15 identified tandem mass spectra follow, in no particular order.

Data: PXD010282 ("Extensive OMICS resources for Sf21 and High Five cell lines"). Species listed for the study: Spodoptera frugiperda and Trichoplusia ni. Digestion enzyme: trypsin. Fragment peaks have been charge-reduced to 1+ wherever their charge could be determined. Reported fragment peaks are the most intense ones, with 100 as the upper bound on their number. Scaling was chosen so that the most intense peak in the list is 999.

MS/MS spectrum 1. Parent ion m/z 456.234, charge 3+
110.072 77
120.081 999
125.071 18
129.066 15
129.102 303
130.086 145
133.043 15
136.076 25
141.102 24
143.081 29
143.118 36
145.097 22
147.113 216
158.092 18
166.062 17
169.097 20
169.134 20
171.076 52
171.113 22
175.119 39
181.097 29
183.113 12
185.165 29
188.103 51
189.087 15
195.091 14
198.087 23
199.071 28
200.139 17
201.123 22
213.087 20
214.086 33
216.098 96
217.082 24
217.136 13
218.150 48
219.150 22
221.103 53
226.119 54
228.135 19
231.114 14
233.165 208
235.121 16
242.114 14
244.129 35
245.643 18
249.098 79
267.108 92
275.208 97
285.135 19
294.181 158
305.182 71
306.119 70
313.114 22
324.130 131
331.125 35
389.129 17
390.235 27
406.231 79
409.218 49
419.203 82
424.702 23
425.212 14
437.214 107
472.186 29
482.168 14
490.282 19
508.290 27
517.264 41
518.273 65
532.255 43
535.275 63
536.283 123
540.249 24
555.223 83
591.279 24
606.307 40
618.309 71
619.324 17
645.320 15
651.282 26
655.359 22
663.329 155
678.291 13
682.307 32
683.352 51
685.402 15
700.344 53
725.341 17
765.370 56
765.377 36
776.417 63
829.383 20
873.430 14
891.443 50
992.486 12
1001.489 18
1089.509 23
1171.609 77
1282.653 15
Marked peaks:
mz,ion
147.11,y1+
275.21,y2+
390.24,y3+
606.31,y5+
663.33,y6+
776.42,y7+
891.44,y8+
992.49,y9+
591.28,b5+
129.10,y1-H2O+
130.09,y1-NH3+
645.32,y6-H2O+
873.43,y8-H2O+
437.21,y8-H2O++
1089.51,y10-NH3+
233.17,a2+
313.11,NTD-H2O internal
331.13,NTD internal
389.13,GSED internal
120.08,Imm-F
Peptide call: FINTDLGSEDKK, probability 99%
Precursor neutral mass: 1365.680 Da

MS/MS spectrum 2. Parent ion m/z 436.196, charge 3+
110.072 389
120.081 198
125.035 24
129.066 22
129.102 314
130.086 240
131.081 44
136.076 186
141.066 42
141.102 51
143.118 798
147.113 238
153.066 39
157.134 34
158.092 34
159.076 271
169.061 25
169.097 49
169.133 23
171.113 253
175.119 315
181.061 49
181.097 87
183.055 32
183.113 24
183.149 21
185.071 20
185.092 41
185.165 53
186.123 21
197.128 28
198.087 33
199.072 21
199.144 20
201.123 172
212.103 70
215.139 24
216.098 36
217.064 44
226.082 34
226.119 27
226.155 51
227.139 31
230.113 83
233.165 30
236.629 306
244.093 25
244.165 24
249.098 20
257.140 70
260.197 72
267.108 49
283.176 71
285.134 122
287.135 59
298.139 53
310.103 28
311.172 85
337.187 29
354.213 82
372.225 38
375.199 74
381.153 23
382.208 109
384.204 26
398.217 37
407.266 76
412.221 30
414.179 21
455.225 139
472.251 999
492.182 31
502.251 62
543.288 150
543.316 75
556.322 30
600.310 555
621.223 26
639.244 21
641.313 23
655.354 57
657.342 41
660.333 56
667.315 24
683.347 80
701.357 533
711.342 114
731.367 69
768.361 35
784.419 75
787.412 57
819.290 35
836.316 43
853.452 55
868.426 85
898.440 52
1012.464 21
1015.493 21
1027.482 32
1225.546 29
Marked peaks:
mz,ion
147.11,y1+
260.20,y2+
407.27,y3+
337.19,y5++
787.41,y6+
129.10,y1-H2O+
130.09,y1-NH3+
655.35,y5-H2O+
898.44,y7-H2O+
1027.48,y8-H2O+
198.09,b2-CH4SO+
836.32,b7-CH4SO+
110.07,Imm-H
120.08,Imm-F
Peptide call: M[Oxidation]NEENEHFLK, probability 90%
Precursor neutral mass: 1305.566 Da

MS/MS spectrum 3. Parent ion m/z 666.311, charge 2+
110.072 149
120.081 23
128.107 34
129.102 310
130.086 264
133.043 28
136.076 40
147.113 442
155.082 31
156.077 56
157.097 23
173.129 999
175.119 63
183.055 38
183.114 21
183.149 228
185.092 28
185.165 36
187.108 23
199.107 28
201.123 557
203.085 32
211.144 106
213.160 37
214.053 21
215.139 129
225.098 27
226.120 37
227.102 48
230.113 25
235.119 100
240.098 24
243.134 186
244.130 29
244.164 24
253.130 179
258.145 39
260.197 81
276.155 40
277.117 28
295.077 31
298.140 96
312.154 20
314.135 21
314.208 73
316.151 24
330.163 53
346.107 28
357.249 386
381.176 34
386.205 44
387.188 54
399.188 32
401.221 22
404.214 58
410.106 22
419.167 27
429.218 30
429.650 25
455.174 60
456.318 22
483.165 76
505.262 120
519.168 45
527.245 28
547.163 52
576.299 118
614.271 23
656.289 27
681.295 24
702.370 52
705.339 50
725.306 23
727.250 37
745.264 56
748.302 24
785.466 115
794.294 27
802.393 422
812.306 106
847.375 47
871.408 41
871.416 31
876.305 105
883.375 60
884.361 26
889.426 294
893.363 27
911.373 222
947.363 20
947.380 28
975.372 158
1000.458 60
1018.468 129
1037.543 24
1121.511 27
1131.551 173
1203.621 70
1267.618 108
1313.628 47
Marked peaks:
mz,ion
147.11,y1+
260.20,y2+
357.25,y3+
456.32,y4+
785.47,y7+
1037.54,y9+
295.08,b2+
410.11,b3+
547.16,b4+
745.26,b6+
876.31,b7+
975.37,b8+
129.10,y1-H2O+
130.09,y1-NH3+
346.11,b3-CH4SO+
483.17,b4-CH4SO+
727.25,b6-H2O+
812.31,b7-CH4SO+
429.65,b7-H2O++
911.37,b8-CH4SO+
1121.51,b10-CH4SO+
519.17,a4+
947.38,a8+
429.22,PTMV internal
110.07,Imm-H
Peptide call: M[Oxidation]M[Oxidation]DHPTMVPIK, probability 99%
Precursor neutral mass: 1330.607 Da

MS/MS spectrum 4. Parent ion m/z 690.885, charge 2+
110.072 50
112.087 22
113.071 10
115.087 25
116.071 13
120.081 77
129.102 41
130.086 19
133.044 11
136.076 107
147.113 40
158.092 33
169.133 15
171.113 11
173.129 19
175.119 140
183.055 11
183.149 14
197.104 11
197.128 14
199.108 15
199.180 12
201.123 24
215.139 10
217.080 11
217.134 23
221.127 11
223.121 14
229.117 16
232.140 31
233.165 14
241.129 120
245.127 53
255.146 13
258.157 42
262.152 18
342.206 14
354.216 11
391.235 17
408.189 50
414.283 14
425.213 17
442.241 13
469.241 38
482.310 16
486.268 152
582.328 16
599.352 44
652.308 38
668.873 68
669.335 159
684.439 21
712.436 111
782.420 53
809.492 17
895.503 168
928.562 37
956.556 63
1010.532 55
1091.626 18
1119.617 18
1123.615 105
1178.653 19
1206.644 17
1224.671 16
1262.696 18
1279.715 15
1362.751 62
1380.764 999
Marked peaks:
mz,ion
175.12,y1+
262.15,y2+
425.21,y3+
669.34,y5+
782.42,y6+
895.50,y7+
1010.53,y8+
1123.62,y9+
1279.72,y10+
258.16,b2+
486.27,b4+
599.35,b5+
712.44,b6+
809.49,b7+
956.56,b8+
1119.62,b9+
1206.64,b10+
158.09,y1-NH3+
245.13,y2-NH3+
408.19,y3-NH3+
652.31,y5-NH3+
1262.70,y10-NH3+
241.13,b2-NH3+
354.22,b3-NH3+
469.24,b4-NH3+
582.33,b5-NH3+
684.44,a6+
928.56,a8+
1091.63,a9+
1178.65,a10+
1380.76,parent+
201.12,LD-CO internal
229.12,LD internal
112.09,Imm-R-NH3
120.08,Imm-F
136.08,Imm-Y
Peptide call: TRLDLLPFYSR, probability 99%
Precursor neutral mass: 1379.755 Da

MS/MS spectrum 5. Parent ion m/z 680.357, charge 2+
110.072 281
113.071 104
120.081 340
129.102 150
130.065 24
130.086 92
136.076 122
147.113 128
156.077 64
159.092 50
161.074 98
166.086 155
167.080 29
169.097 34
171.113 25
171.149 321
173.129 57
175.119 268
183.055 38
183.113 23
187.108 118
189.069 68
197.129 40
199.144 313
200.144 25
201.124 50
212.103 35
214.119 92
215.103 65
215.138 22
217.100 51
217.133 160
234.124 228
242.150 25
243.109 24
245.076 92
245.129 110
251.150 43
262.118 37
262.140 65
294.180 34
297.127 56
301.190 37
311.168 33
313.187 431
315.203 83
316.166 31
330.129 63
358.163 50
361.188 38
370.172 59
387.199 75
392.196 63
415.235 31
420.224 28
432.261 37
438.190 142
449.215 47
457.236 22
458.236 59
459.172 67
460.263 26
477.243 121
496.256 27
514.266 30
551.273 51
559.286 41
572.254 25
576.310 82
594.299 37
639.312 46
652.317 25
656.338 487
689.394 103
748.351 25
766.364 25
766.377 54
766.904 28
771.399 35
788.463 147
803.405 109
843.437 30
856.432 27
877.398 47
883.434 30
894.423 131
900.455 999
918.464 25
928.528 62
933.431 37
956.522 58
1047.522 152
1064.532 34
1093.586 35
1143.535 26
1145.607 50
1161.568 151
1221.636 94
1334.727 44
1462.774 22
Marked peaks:
mz,ion
175.12,y1+
387.20,y3+
458.24,y4+
559.29,y5+
656.34,y6+
803.41,y7+
900.46,y8+
1047.52,y9+
1161.57,y10+
199.14,b2+
313.19,b3+
370.17,y3-NH3+
639.31,y6-NH3+
883.43,y8-NH3+
171.15,a2+
169.10,AP internal
214.12,VN internal
217.13,FP-CO internal
234.12,NF-CO internal
245.13,FP internal
262.12,NF internal
361.19,VNF internal
392.20,FPF internal
514.27,PFPTA internal
120.08,Imm-F
Peptide call: VVNFPFPTAPDR, probability 99%
Precursor neutral mass: 1358.699 Da

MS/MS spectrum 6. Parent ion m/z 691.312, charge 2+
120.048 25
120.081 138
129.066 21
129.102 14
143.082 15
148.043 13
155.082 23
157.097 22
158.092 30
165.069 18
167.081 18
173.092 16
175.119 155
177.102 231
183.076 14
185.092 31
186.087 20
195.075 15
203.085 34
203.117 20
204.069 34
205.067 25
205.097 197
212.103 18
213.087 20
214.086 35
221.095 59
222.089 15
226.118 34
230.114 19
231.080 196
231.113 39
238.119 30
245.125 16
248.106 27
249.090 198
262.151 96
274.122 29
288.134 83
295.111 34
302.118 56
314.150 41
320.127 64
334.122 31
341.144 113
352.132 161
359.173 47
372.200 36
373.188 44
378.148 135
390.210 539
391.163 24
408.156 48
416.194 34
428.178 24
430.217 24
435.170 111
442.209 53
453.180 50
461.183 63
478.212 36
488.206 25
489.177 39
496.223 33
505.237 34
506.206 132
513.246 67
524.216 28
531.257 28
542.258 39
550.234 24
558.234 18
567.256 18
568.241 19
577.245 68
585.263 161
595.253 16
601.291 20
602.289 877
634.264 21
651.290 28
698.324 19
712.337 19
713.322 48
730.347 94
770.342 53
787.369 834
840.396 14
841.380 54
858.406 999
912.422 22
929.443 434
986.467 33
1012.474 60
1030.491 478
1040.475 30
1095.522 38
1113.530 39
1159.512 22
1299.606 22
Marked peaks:
mz,ion
175.12,y1+
262.15,y2+
390.21,y3+
505.24,y4+
602.29,y5+
730.35,y6+
787.37,y7+
858.41,y8+
929.44,y9+
1030.49,y10+
205.10,b2+
352.13,b3+
453.18,b4+
524.22,b5+
595.25,b6+
158.09,y1-NH3+
245.13,y2-NH3+
372.20,y3-H2O+
488.21,y4-NH3+
585.26,y5-NH3+
712.34,y6-H2O+
713.32,y6-NH3+
770.34,y7-NH3+
840.40,y8-H2O+
841.38,y8-NH3+
912.42,y9-NH3+
1012.47,y10-H2O+
1113.53,y11-CH4SO+
1159.51,y11-H2O+
288.13,b3-CH4SO+
334.12,b3-H2O+
435.17,b4-H2O+
506.21,b5-H2O+
531.26,b6-CH4SO+
577.25,b6-H2O+
634.26,b7-H2O+
177.10,a2+
496.22,a5+
567.26,a6+
129.07,AG internal
143.08,AA internal
155.08,TA-H2O internal
173.09,TA internal
185.09,PD-CO internal
186.09,GQ internal
213.09,PD internal
221.10,M[Oxidation]T-CO internal
226.12,QP internal
231.08,M[Oxidation]T-H2O internal
249.09,M[Oxidation]T internal
295.11,FM[Oxidation] internal
302.12,M[Oxidation]TA-H2O internal
320.13,M[Oxidation]TA internal
341.14,QPD internal
391.16,M[Oxidation]TAA internal
428.18,PDQS internal
120.08,Imm-F
Peptide call: GFM[Oxidation]TAAGQPDQSR, probability 99%
Precursor neutral mass: 1380.609 Da

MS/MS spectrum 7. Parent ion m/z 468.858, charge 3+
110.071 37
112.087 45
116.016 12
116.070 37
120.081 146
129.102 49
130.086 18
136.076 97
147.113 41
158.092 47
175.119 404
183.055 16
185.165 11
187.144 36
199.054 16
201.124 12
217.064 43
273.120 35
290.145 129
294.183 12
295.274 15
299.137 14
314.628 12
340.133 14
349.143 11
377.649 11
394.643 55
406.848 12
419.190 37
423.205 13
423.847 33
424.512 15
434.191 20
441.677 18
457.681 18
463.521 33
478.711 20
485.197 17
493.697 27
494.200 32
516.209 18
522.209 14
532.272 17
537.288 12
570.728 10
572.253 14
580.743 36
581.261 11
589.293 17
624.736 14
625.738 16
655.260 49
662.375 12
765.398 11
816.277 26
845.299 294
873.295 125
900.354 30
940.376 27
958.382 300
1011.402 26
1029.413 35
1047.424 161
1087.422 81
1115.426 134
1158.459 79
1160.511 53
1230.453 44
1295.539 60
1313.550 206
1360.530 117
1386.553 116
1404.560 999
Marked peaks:
mz,ion
175.12,y1+
290.15,y2+
419.19,y3+
624.74,y10++
493.70,b8++
1115.43,b9+
1230.45,b10+
158.09,y1-NH3+
273.12,y2-NH3+
1404.56,parent+
110.07,Imm-H
112.09,Imm-R-NH3
494.20,b8++ isotope
Peptide call: RMHDGMEEEDR, probability 98%
Precursor neutral mass: 1403.552 Da

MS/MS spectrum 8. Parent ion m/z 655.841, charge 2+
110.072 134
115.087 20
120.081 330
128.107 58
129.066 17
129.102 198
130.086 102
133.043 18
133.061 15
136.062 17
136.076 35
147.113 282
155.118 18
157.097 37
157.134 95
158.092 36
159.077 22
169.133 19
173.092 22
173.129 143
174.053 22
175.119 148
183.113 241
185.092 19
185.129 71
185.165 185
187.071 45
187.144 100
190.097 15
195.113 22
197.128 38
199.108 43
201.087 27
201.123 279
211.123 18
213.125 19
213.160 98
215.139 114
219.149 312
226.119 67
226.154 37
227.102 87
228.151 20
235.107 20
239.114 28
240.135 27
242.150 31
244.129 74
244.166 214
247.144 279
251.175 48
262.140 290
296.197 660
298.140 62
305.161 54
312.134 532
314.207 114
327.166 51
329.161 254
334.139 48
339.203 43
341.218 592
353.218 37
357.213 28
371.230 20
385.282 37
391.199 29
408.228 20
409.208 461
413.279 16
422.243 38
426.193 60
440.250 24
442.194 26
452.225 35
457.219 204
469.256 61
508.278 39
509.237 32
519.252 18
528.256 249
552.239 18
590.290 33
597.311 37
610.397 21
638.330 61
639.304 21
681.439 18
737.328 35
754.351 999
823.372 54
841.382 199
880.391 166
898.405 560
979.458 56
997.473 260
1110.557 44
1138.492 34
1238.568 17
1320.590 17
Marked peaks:
mz,ion
175.12,y1+
898.41,y7+
997.47,y8+
1110.56,y9+
201.12,b2+
314.21,b3+
413.28,b4+
158.09,y1-NH3+
880.39,y7-H2O+
979.46,y8-H2O+
183.11,b2-H2O+
296.20,b3-H2O+
173.13,a2+
385.28,a4+
136.08,Imm-Y
Peptide call: TVLVTAYEQMR, probability 90%
Precursor neutral mass: 1309.667 Da

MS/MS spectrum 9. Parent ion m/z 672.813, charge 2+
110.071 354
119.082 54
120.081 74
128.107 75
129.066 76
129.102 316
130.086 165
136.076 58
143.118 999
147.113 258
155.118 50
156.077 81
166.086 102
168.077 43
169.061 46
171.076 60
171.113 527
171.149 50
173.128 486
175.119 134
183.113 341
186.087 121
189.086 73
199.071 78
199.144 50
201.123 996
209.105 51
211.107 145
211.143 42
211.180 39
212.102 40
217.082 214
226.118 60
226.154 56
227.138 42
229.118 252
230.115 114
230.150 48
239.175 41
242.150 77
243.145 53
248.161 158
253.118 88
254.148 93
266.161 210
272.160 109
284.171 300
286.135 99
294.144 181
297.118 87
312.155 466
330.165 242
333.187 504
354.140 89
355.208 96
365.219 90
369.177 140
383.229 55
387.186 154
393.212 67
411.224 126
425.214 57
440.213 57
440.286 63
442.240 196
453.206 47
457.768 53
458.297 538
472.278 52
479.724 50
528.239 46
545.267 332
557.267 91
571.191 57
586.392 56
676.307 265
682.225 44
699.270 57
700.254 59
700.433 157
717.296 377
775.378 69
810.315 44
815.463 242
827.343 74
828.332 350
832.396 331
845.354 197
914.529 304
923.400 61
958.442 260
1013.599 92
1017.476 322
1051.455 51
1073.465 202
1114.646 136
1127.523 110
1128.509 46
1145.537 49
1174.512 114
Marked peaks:
mz,ion
147.11,y1+
284.17,y2+
355.21,y3+
442.24,y4+
557.27,y5+
717.30,y6+
845.35,y7+
958.44,y8+
479.72,y8++
1073.47,y9+
1174.51,y10+
171.11,b2+
272.16,b3+
387.19,b4+
129.10,y1-H2O+
130.09,y1-NH3+
266.16,y2-H2O+
425.21,y4-NH3+
827.34,y7-H2O+
828.33,y7-NH3+
254.15,b3-H2O+
369.18,b4-H2O+
143.12,a2+
312.16,LTD-H2O internal
330.17,LTD internal
110.07,Imm-H
Peptide call: GLTDLQC[Carbamidomethyl]DSAHK, probability 99%
Precursor neutral mass: 1343.611 Da

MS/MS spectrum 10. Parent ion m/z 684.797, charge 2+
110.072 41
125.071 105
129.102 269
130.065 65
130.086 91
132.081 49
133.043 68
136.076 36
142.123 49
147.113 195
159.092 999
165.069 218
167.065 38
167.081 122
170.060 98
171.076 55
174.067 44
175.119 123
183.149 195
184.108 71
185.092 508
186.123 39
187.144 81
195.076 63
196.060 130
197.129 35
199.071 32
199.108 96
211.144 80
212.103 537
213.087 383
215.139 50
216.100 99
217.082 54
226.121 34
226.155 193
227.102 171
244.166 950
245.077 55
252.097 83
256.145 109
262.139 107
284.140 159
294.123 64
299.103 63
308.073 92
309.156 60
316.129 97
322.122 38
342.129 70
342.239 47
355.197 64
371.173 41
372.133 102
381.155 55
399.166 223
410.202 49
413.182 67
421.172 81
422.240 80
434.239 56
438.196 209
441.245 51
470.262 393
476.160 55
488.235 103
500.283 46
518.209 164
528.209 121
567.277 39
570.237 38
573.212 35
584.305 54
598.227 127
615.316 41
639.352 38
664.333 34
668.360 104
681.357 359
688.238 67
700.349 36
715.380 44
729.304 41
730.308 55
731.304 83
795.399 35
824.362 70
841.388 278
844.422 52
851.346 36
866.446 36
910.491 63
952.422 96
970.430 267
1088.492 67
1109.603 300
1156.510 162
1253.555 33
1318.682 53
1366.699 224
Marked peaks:
mz,ion
147.11,y1+
244.17,y2+
470.26,y4+
584.31,y5+
681.36,y6+
841.39,y7+
970.43,y8+
1156.51,y9+
1253.56,y10+
213.09,b2+
399.17,b3+
528.21,b4+
688.24,b5+
129.10,y1-H2O+
130.09,y1-NH3+
226.16,y2-H2O+
355.20,y3-H2O+
567.28,y5-NH3+
284.14,y5-NH3++
664.33,y6-NH3+
824.36,y7-NH3+
952.42,y8-H2O+
195.08,b2-H2O+
381.16,b3-H2O+
185.09,a2+
371.17,a3+
184.11,PN-CO internal
199.11,PE-CO internal
212.10,PN internal
227.10,PE internal
309.16,PNP internal
316.13,WE internal
372.13,C[Carbamidomethyl]PN internal
413.18,PWE internal
438.20,PNPE internal
476.16,WEC[Carbamidomethyl] internal
573.21,PWEC[Carbamidomethyl] internal
133.04,Imm-C(cam)
159.09,Imm-W
Peptide call: DPWEC[Carbamidomethyl]PNPEPK, probability 99%
Precursor neutral mass: 1367.579 Da

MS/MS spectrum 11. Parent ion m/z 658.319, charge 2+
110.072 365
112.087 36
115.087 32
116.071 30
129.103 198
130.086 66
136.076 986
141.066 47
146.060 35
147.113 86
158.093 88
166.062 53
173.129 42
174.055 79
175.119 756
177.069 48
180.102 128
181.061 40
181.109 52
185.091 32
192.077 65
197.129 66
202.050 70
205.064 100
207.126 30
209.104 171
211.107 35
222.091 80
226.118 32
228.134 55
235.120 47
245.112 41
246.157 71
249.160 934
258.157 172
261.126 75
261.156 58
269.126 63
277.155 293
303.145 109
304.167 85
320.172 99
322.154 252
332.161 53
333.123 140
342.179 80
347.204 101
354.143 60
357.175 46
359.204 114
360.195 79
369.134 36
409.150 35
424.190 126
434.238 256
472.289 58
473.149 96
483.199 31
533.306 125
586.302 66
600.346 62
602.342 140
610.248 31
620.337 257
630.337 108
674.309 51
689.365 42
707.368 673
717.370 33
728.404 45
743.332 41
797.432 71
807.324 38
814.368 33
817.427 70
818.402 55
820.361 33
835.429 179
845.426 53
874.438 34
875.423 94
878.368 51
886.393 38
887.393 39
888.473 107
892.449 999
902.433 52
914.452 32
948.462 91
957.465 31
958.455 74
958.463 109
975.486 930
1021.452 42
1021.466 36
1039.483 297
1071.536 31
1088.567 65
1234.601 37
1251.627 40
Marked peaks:
mz,ion
175.12,y1+
246.16,y2+
347.20,y3+
434.24,y4+
533.31,y5+
620.34,y6+
707.37,y7+
835.43,y8+
892.45,y9+
1039.48,y10+
277.16,b2+
424.19,b3+
158.09,y1-NH3+
689.37,y7-H2O+
818.40,y8-NH3+
874.44,y9-H2O+
875.42,y9-NH3+
975.49,y10-CH4SO+
1021.47,y10-H2O+
1088.57,y11-CH4SO+
360.20,b3-CH4SO+
249.16,a2+
177.07,M[Oxidation]G-CO internal
205.06,M[Oxidation]G internal
261.13,IM[Oxidation] internal
333.12,M[Oxidation]GQ internal
112.09,Imm-R-NH3
136.08,Imm-Y
Peptide call: YIM[Oxidation]GQSSVSTAR, probability 99%
Precursor neutral mass: 1314.623 Da

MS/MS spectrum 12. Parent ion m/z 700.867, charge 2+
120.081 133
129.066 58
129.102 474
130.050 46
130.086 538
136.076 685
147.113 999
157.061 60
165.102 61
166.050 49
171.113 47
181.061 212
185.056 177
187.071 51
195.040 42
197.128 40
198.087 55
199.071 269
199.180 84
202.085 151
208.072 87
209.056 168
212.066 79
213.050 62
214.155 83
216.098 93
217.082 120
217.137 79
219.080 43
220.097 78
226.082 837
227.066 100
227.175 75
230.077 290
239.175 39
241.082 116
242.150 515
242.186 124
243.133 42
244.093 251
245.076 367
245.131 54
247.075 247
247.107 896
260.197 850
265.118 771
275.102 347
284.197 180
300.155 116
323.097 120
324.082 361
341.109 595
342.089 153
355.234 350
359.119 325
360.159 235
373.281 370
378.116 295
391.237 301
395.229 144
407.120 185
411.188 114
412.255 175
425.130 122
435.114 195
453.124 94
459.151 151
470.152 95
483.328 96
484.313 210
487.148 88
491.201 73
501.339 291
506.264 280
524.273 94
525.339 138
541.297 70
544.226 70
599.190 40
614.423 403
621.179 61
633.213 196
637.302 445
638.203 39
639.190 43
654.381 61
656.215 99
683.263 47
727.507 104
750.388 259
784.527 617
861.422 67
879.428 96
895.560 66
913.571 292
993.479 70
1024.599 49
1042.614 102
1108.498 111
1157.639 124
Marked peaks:
mz,ion
147.11,y1+
260.20,y2+
373.28,y3+
501.34,y4+
614.42,y5+
727.51,y6+
784.53,y7+
913.57,y8+
1042.61,y9+
1157.64,y10+
244.09,b2+
359.12,b3+
129.10,y1-H2O+
130.09,y1-NH3+
242.19,y2-H2O+
483.33,y4-H2O+
484.31,y4-NH3+
895.56,y8-H2O+
1024.60,y9-H2O+
226.08,b2-H2O+
227.07,b2-NH3+
341.11,b3-H2O+
470.15,b4-H2O+
599.19,b5-H2O+
656.22,b6-H2O+
216.10,a2+
284.20,GLL internal
300.16,EGL internal
355.23,LLQ internal
412.26,GLLQ internal
Peptide call: ENDEEGLLQILK, probability 99%
Precursor neutral mass: 1399.719 Da

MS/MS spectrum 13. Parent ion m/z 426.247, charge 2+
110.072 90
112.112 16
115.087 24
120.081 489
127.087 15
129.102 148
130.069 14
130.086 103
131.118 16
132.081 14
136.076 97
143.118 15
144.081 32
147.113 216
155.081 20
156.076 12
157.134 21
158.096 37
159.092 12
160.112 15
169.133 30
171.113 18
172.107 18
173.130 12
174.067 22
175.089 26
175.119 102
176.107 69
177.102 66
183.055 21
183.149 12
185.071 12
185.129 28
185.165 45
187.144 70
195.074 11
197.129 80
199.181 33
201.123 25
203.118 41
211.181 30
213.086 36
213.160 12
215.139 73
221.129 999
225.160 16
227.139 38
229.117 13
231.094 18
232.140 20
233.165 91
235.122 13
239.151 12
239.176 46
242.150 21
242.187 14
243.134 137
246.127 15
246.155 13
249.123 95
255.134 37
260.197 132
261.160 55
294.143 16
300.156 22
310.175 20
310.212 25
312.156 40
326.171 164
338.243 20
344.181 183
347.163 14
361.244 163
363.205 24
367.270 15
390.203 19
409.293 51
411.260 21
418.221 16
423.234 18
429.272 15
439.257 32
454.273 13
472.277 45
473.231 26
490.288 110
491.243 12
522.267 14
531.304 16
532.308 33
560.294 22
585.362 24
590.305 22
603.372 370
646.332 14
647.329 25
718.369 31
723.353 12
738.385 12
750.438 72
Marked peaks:
mz,ion
147.11,y1+
260.20,y2+
361.24,y3+
490.29,y4+
603.37,y5+
750.44,y6+
249.12,b2+
129.10,y1-H2O+
130.09,y1-NH3+
242.19,y2-H2O+
472.28,y4-H2O+
585.36,y5-H2O+
221.13,a2+
187.14,TI-CO internal
197.13,TI-H2O internal
215.14,TI internal
233.17,FL-CO internal
243.13,LE internal
261.16,FL internal
326.17,LET-H2O internal
344.18,LET internal
390.20,FLE internal
120.08,Imm-F
Peptide call: TFLETIK, probability 99%
Precursor neutral mass: 850.479 Da

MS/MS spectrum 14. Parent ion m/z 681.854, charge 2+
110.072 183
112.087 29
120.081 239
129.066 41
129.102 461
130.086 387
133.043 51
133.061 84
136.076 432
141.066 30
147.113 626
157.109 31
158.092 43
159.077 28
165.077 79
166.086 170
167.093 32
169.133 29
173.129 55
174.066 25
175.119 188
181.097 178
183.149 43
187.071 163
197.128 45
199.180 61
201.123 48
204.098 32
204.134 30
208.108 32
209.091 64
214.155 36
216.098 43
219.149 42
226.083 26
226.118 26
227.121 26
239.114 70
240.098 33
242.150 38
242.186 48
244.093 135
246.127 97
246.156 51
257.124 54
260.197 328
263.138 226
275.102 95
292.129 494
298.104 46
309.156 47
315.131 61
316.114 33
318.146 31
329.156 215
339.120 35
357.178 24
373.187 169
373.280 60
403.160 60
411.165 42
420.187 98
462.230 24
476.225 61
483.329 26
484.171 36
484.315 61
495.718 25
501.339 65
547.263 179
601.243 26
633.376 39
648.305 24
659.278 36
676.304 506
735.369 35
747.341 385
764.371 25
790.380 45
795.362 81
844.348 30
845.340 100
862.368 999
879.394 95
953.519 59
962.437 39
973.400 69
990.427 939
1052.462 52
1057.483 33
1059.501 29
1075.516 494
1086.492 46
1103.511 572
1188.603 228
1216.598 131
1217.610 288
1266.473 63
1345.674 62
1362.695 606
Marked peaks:
mz,ion
147.11,y1+
260.20,y2+
373.28,y3+
501.34,y4+
329.16,b3+
476.23,b4+
547.26,b5+
676.30,b6+
747.34,b7+
862.37,b8+
990.43,b9+
495.72,b9++
1103.51,b10+
1216.60,b11+
129.10,y1-H2O+
130.09,y1-NH3+
242.19,y2-H2O+
483.33,y4-H2O+
484.32,y4-NH3+
659.28,b6-NH3+
845.34,b8-NH3+
973.40,b9-NH3+
1086.49,b10-NH3+
648.31,a6+
962.44,a9+
1075.52,a10+
1188.60,a11+
1362.70,parent+
159.08,AD-CO internal
187.07,AD internal
214.16,QL-CO internal
216.10,DQ-CO internal
242.15,QL internal
244.09,DQ internal
298.10,EAD-H2O internal
315.13,ADQ internal
316.11,EAD internal
357.18,DQL internal
112.09,Imm-R-NH3
120.08,Imm-F
Peptide call: RGDFAEADQLIK, probability 99%
Precursor neutral mass: 1361.693 Da

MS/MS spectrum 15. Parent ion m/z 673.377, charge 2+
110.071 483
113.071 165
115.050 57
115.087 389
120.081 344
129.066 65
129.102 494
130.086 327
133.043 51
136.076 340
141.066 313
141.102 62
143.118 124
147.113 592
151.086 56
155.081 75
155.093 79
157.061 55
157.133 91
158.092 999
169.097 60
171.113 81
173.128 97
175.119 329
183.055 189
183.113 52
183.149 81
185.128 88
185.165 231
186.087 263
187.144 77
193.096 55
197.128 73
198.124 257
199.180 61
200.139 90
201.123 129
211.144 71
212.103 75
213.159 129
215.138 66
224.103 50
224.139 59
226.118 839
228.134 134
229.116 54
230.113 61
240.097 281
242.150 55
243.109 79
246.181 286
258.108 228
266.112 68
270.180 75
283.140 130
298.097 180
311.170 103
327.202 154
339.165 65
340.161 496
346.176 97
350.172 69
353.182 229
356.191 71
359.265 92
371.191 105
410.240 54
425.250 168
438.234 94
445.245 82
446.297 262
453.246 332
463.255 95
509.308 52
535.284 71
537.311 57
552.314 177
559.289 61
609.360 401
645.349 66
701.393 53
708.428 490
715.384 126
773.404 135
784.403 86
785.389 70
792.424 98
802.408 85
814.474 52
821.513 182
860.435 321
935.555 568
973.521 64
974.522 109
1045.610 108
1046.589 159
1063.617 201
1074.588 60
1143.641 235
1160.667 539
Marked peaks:
mz,ion
147.11,y1+
246.18,y2+
359.27,y3+
446.30,y4+
609.36,y5+
708.43,y6+
821.51,y7+
935.56,y8+
1063.62,y9+
1160.67,y10+
186.09,b2+
283.14,b3+
129.10,y1-H2O+
130.09,y1-NH3+
1045.61,y9-H2O+
1046.59,y9-NH3+
1143.64,y10-NH3+
266.11,b3-NH3+
158.09,a2+
327.20,NIV internal
340.16,PQN internal
350.17,VYS internal
356.19,QNI internal
453.25,PQNI internal
463.26,IVYS internal
552.31,PQNIV internal
136.08,Imm-Y
Peptide call: NAPQNIVYSLVK, probability 99%
Precursor neutral mass: 1344.739 Da